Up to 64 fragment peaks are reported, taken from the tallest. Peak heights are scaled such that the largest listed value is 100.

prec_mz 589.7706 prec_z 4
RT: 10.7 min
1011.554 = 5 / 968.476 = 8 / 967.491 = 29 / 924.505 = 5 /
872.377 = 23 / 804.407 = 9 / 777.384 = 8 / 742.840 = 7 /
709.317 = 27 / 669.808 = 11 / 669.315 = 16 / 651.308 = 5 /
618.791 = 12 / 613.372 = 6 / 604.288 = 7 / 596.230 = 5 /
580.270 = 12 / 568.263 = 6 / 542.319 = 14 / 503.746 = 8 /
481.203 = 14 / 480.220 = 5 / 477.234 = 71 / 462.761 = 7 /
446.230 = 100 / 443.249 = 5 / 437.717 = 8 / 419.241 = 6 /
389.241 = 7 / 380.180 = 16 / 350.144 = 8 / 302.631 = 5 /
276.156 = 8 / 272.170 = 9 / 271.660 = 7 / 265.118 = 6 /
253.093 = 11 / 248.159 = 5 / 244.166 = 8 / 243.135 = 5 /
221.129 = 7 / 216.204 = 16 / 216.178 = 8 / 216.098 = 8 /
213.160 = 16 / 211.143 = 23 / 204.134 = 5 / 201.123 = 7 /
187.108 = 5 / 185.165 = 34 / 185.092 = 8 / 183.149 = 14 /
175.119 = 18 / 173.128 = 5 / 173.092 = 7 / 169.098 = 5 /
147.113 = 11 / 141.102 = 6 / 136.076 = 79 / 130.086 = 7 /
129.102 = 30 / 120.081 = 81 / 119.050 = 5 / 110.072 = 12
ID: LDHDVEYFTTEDPHDNRPR
Estimated confidence: 99%
Modified residues: none
Formula: C101H146N30O36
Calculated mass: 2355.0516 Da
Error: +0.7 ppm
Intensity explained: 51%
Cleavages seen: 12 of 18
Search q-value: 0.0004
Taxon: Brachypodium distachyon
Order taken from the database: L1-D4, P13-D15, N16-R17
Fragment assignments:
110.07: imm. H
120.08: imm. F
136.08: imm. Y
175.12: y1
201.12: a2
253.09: int DH
271.66: y4^2
272.17: y2
350.14: int DPH
437.72: y7-NH3^2
446.23: y7^2
481.20: b4
503.75: y8^2
542.32: y4
568.26: y9^2
580.27: b5
618.79: y10^2
669.32: y11^2
709.32: b6
742.84: y12^2
777.38: y6-NH3
872.38: b7

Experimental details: Species of origin: Brachypodium distachyon. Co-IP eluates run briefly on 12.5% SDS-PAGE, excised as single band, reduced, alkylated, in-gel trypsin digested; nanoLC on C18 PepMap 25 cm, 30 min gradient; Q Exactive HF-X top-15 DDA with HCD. Protease for the digest: trypsin. Fragmentation technique: HCD.